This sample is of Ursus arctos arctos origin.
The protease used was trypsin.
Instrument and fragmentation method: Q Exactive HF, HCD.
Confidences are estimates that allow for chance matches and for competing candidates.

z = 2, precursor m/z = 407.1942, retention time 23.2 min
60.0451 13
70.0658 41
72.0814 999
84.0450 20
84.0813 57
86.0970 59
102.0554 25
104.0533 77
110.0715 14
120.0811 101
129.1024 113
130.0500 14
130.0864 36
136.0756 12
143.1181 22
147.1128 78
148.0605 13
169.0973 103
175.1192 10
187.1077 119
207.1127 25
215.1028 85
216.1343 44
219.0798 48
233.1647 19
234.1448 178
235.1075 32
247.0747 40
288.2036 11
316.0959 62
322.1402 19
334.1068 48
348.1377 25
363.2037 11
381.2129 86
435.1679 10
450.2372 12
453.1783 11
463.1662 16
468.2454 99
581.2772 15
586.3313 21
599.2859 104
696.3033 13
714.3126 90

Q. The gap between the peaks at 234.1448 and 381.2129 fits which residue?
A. They sit 147.0681 apart, and that matches phenylalanine (F) (residue mass 147.0684).

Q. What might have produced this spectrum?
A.
#1 VDMSFSK | 0.99

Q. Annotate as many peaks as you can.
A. {"imm S": 60.0451, "imm V": 72.0814, "imm K-NH3": 84.0813, "imm M": 104.0533, "imm F": 120.0811, "y1-H2O": 129.1024, "y1-NH3": 130.0864, "y1": 147.1128, "a2": 187.1077, "SF-CO internal": 207.1127, "b2": 215.1028, "y2-H2O": 216.1343, "MS internal": 219.0798, "y2": 234.1448, "SF internal": 235.1075, "DM internal": 247.0747, "DMS-H2O internal": 316.0959, "SFS internal": 322.1402, "DMS internal": 334.1068, "y3-H2O": 363.2037, "y3": 381.2129, "y4-H2O": 450.2372, "MSFS internal": 453.1783, "y4": 468.2454, "y5-H2O": 581.2772, "y5": 599.2859, "y6-H2O": 696.3033, "y6": 714.3126}

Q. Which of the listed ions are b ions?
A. b2.

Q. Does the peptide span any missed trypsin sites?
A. No missed cleavages.

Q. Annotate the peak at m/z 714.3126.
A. The ion y6 gives the peak at m/z 714.3126; it corresponds to the last 6 residues (DMSFSK), charge 1+.

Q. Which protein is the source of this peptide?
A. Apolipoprotein B (APOB, A0A452SJS0, Ursus americanus), residues 1576 to 1582 (not unique: other genes encoding it, 1).